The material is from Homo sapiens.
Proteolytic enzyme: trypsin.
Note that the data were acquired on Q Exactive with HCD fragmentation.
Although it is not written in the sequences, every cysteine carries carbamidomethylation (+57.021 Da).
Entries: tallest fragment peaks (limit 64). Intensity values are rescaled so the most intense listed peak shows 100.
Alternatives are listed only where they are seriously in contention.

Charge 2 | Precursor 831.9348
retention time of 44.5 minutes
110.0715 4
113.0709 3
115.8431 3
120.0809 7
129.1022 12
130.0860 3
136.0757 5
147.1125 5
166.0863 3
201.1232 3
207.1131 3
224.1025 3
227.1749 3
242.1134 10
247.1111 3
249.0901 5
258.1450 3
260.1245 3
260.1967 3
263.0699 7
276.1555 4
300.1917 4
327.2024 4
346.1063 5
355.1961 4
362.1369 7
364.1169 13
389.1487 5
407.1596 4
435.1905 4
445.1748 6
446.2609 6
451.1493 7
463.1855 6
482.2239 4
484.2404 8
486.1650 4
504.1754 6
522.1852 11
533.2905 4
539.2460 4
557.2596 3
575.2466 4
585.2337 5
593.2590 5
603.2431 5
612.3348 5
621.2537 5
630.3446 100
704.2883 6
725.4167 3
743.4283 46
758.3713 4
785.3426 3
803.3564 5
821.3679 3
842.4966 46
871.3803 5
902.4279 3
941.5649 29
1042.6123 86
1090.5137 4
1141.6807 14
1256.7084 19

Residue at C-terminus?
Lysine [K].

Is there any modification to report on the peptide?
Affirmative: oxidation on M4.

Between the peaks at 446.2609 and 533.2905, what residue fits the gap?
The gap amounts to 87.0296; the matching residue is serine (S) at residue mass 87.0320.

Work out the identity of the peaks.
y1-H2O 129.1022
y1-NH3 130.0860
y1 147.1125
int VT 201.1232
b3-H2O 242.1134
int TM(ox) 249.0901
y2-H2O 258.1450
b3 260.1245
int M(ox)D 263.0699
y2 276.1555
int VTV 300.1917
int TM(ox)D-H2O 346.1063
int LPSG 355.1961
int M(ox)DV 362.1369
int TM(ox)D 364.1169
b4-H2O 389.1487
b4 407.1596
y4 446.2609
int STM(ox)D 451.1493
int TM(ox)DV 463.1855
int PSGLE 484.2404
b5-H2O 504.1754
b5 522.1852
y5 533.2905
b6-CH4SO 557.2596
a6 593.2590
b6-H2O 603.2431
y6-H2O 612.3348
b6 621.2537
y6 630.3446
b7-H2O 704.2883
y7-H2O 725.4167
y7 743.4283
b8-H2O 803.3564
b8 821.3679
y8 842.4966
b9-H2O 902.4279
y9 941.5649
y10 1042.6123
y11 1141.6807
y12 1256.7084

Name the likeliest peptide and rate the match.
{"ASTM(ox)DVTVVLPSGLEK": 0.99}

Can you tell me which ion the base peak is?
The peak at m/z 630.3446 belongs to y6, i.e. the last 6 residues (PSGLEK), charge 1+.

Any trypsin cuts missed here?
None were missed.

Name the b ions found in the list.
b3, b4, b5, b6 and b8.